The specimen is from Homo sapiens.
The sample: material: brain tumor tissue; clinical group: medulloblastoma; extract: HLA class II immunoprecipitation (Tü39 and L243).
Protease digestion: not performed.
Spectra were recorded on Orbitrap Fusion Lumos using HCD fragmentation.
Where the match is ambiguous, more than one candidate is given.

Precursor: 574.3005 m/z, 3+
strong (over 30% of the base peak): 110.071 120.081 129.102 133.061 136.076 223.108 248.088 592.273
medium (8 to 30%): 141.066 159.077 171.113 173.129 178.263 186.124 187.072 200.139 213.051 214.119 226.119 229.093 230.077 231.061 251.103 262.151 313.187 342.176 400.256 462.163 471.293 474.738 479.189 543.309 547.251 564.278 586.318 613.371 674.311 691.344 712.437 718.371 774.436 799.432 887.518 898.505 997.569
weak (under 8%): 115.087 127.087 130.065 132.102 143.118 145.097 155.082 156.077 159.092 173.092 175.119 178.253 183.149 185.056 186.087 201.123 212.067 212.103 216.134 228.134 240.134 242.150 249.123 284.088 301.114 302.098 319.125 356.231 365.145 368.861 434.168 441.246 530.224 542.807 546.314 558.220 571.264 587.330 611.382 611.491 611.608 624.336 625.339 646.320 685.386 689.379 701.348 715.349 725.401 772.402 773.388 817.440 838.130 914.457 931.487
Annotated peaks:
133.061  y_1+
136.076  Imm-Y
223.108  a_2+
248.088  y_2+
592.273  b_5+
479.189  b_4+
231.061  y_2-NH3+
230.077  y_2-H2O+
251.103  b_2+
342.176  internal NNI
799.432  y_8-H2O+
564.278  a_5+
400.256  internal VKTA
691.344  b_6+
313.187  internal VVN
462.163  b_4-NH3+
718.371  y_7+
674.311  b_6-NH3+
301.114  y_3-H2O+
441.246  internal NNIV
931.487  y_9+
773.388  b_7-NH3+
242.150  internal AVA
319.125  y_3+
365.145  b_3+
772.402  b_7-H2O+
817.440  y_8+
701.348  y_7-NH3+
914.457  y_9-NH3+
302.098  y_3-NH3+
Top hit: SYNNIVVNVKTAVADN (prob. 99%)
PTMs: none
Mass error: +0.3 ppm
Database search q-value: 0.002
Protein match: Laminin subunit alpha-2 (LAMA2, P24043)
Protein's organism: Homo sapiens
Observed mass: 1719.880 Da
Stretches of unproven order: S1-Y2, K10-V13